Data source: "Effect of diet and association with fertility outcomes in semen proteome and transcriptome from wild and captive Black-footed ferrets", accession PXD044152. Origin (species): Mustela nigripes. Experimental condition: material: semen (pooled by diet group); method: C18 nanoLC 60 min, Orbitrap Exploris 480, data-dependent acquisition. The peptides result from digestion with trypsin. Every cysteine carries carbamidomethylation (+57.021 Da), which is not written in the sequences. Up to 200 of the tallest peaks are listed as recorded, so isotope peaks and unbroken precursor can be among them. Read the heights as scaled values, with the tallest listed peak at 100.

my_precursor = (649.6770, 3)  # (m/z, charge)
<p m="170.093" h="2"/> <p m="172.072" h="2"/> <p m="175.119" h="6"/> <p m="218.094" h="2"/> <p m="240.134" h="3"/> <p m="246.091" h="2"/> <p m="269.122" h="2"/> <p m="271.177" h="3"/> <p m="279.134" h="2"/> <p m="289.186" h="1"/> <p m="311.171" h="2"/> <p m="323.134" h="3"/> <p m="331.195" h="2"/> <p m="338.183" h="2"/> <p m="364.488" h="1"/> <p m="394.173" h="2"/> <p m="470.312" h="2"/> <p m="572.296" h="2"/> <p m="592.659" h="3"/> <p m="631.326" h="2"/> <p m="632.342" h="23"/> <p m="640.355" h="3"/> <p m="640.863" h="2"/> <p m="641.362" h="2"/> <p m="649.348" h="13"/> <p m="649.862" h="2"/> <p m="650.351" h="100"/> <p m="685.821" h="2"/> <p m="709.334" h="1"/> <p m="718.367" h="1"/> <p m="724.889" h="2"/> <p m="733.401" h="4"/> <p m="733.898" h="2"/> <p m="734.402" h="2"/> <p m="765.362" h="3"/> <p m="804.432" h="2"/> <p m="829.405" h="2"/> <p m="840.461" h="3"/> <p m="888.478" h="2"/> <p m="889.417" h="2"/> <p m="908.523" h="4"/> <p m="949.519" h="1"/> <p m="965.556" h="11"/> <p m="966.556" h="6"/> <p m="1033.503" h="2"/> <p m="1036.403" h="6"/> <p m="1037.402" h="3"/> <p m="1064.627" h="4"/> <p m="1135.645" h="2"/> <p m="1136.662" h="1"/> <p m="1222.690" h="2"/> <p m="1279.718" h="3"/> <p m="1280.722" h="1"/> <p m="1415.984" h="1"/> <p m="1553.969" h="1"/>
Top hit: GNPAAAWGSAVGPVRPQPSK
Certainty: 99%
Could also be: nothing close
PTMs: none
Formula: C86H135N27O25
Precursor mass error: -1.6 ppm
Share of listed intensity explained: 26%
Bond coverage: 11 of 19
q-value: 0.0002
Protein match: IQ domain-containing protein N (IQCN, A0A8U0S9D6)
Stretches of unproven order: G1-N2, P13-Q17, P18-K20
Marked peaks:
172.072	b2
240.134	int(PAA)
269.122	b3
311.171	int(PAAA)
323.134	b4-NH3
331.195	y3
394.173	b5-NH3
640.355	y13(2+)
640.863	y13(2+) 13C
641.362	y13(2+) 13C2
724.889	y14-NH3(2+)
733.401	y14(2+)
733.898	y14(2+) 13C
734.402	y14(2+) 13C2
804.432	y16(2+)
888.478	y18(2+)
908.523	y8
965.556	y9
966.556	y9 13C
1064.627	y10
1135.645	y11
1222.690	y12
1279.718	y13
1280.722	y13 13C